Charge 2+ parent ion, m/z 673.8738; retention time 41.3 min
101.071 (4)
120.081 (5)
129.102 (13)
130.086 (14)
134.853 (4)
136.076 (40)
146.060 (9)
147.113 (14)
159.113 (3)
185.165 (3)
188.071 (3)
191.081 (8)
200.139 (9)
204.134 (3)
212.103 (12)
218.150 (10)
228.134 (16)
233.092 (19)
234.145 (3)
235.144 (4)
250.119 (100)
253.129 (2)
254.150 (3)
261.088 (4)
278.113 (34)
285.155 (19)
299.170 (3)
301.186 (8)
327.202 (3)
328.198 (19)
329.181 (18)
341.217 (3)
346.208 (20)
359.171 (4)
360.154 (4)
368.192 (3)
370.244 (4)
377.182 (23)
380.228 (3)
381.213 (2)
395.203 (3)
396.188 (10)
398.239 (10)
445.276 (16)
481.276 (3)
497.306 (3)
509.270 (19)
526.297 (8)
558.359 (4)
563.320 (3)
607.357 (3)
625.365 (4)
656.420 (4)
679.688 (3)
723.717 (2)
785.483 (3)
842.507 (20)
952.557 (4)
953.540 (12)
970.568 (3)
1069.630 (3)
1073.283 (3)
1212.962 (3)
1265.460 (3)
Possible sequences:
#1 NYVQGINLVQAK (confident)
Modifications: none
Elemental formula: C60H99N17O18
Explained intensity: 72%
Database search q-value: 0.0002
Protein match: Large ribosomal subunit protein bL12m (Mrpl12, Q9DB15)
Protein positions: 154-165
Taxon: Mus musculus
Observed mass: 1345.733 Da
Residues whose order the peaks leave open: N1-Y2, I6-N7
Labelled peaks: 250.119 (a2) | 136.076 (imm. Y) | 278.113 (b2) | 377.182 (b3) | 346.208 (y3) | 842.507 (y8) | 285.155 (internal-VQG) | 328.198 (y3-H2O) | 329.181 (y3-NH3) | 445.276 (y4) | 228.134 (internal-VQ) | 147.113 (y1) | 130.086 (y1-NH3) | 129.102 (y1-H2O) | 953.540 (y9-NH3) | 218.150 (y2) | 398.239 (internal-VQGI) | 200.139 (y2-H2O) | 261.088 (b2-NH3) | 359.171 (b3-H2O) | 558.359 (y5) | 101.071 (imm. Q) | 360.154 (b3-NH3) | 299.170 (internal-QGI) | 327.202 (internal-NLV) | 1069.630 (y10) | 970.568 (y9) | 785.483 (y7) | 341.217 (internal-INL)

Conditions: The material is from Mus musculus. Sample details: treatment: germ-free. Cleavage enzyme: trypsin. The fragmentation method was HCD.